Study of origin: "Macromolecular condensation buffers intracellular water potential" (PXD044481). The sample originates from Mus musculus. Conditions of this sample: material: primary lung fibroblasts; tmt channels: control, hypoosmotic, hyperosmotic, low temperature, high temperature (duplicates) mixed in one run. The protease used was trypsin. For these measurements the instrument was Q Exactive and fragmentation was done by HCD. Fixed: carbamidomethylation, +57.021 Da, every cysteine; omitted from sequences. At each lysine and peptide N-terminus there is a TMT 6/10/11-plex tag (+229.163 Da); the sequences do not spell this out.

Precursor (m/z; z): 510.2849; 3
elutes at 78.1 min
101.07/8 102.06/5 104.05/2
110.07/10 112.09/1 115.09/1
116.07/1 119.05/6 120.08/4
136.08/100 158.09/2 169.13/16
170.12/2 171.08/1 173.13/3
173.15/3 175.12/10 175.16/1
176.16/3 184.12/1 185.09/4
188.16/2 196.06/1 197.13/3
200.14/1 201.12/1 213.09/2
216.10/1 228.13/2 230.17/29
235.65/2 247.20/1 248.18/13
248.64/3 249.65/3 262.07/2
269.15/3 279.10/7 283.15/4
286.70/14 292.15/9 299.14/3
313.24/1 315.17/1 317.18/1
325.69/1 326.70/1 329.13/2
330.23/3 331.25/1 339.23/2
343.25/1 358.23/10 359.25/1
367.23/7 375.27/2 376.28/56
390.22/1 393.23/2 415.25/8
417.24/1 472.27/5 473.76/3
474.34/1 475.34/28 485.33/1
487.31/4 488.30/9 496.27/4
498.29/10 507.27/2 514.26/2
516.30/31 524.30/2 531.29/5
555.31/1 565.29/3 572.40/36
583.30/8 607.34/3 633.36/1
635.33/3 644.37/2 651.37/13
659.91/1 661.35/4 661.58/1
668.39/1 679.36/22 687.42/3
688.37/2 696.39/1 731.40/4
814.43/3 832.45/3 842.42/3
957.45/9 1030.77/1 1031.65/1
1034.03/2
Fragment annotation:
376.28,y(1)
475.34,y(2)
572.40,y(3)
286.70,y(3)(2+)
687.42,y(4)
507.27,y(6)(2+)
358.23,b(1)
415.25,b(2)
516.30,b(3)
679.36,b(4)
842.42,b(5)
957.45,b(6)
359.25,y(1)-NH3
498.29,b(3)-H2O
661.35,b(4)-H2O
330.23,a(1)
488.30,a(3)
651.37,a(4)
814.43,a(5)
169.13,int(PV-CO)
185.09,int(DP-CO)
197.13,int(PV)
213.09,int(DP)
279.10,int(YD)
101.07,imm Q
136.08,imm Y
230.17,whole tag
Candidate sequences:
* QGTYYDPVK (confidence 99%)
Modified residues: only the fixed ones
Molecular formula: C65[13C]8H111N13[15N]2O20
Precursor mass error: -0.7 ppm
Explained intensity: 68%
Bond coverage: 8 of 8
Protein match: Latent-transforming growth factor beta-binding protein 1 (Ltbp1, Q8CG19)
Location: 1445-1453
Probably co-isolated: HESLTSLNLER (3+, m/z 509.95): y(1) 175.12, y(3) 417.24, b(2) 496.27, y(4) 531.29, b(3) 583.30, y(5) 644.37, b(4) 696.39, y(6) 731.40, y(7) 832.45